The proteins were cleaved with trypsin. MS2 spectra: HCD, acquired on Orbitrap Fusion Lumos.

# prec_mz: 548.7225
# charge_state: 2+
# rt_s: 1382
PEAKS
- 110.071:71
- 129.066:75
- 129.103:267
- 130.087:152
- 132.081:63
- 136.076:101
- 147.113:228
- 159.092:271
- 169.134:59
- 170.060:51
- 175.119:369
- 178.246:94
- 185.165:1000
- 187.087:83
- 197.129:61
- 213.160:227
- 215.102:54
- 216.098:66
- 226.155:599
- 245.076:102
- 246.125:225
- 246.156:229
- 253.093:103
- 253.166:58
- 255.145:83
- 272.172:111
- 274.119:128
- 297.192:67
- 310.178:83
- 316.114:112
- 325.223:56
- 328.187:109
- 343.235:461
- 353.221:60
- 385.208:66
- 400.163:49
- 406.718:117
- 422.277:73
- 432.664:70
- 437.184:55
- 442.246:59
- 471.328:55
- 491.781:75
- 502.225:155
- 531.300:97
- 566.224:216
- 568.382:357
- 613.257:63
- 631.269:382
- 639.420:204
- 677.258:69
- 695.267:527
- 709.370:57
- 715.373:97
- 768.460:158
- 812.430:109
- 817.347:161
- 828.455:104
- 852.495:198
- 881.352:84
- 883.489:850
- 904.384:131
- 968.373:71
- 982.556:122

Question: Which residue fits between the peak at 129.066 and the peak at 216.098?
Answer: The peaks are 87.032 apart, matching serine (S) with residue mass 87.032.

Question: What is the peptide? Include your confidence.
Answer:
1. GASWEEM[Oxidation]DR - 99%

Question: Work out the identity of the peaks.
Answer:
y1 +R: 175.119
y3 +M[Oxidation]D: 437.184
y4 +E: 566.224
y5 +E: 695.267
y6 +W: 881.352
y7 +S: 968.373
b2 +GA: 129.066
b3 +S: 216.098
y4-CH4SO: 502.225
y5-CH4SO: 631.269
y5-H2O: 677.258
y6-CH4SO: 817.347
y6-NH3(2+): 432.664
y7-CH4SO: 904.384
Imm-W: 159.092

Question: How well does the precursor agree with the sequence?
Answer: Expected m/z 548.7218; deviation +1.2 ppm.

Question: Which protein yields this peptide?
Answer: Probable nitronate monooxygenase (Moth_0946, Q2RJX7), residues 247 to 255 (shared; other genes: 2).

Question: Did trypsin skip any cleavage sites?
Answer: Zero missed sites.